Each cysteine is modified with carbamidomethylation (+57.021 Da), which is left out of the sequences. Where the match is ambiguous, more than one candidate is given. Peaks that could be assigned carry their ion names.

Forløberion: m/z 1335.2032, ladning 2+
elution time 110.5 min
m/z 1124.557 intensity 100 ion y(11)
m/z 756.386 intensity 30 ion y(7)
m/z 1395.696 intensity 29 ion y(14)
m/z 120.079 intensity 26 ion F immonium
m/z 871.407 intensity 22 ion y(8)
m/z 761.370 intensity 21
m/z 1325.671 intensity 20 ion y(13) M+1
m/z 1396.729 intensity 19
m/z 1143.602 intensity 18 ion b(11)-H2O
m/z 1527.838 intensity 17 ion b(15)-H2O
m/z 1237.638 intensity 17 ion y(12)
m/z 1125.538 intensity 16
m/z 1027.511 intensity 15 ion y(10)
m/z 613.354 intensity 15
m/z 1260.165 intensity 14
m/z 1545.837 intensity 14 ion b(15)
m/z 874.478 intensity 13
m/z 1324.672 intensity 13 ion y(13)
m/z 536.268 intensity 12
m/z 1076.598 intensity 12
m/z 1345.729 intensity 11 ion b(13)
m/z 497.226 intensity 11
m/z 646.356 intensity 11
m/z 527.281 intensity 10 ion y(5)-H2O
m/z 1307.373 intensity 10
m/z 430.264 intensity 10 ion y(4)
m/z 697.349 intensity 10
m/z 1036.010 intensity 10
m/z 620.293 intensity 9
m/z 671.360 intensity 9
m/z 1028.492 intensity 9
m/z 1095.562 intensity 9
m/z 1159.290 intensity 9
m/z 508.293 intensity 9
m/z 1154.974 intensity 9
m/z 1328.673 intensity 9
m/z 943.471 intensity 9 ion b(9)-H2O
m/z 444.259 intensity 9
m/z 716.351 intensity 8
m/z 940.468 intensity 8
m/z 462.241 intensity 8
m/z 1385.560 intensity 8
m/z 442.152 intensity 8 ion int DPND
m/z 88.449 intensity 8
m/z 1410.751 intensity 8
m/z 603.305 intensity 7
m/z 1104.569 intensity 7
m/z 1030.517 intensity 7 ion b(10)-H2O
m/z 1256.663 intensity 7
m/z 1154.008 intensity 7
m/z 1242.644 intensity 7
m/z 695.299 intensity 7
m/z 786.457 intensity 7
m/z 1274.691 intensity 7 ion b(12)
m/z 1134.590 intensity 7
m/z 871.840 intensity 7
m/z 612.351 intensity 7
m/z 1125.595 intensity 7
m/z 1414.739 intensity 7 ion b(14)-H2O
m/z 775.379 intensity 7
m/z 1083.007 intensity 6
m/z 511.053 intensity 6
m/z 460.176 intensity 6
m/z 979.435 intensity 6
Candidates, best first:
1. LLADQSFVSSILASLPGVDPNDPSVK, probable
Modified residues: none
Molecular formula: C119H193N29O40
Error: -1.5 ppm
Bond coverage: 8 of 25
Stretches of unproven order: L1-L12, G17-V18, P20-D22, P23-K26

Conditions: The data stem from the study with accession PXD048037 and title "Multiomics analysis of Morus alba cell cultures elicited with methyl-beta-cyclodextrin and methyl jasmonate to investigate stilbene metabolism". Species: Morus alba. Experimental condition: material: suspension culture cells; extract: total protein, phenol extraction, tryptic digest. The protein sample was treated with trypsin for digestion. The instrument was 6550 iFunnel Q-TOF LC/MS, and the fragmentation method was CID.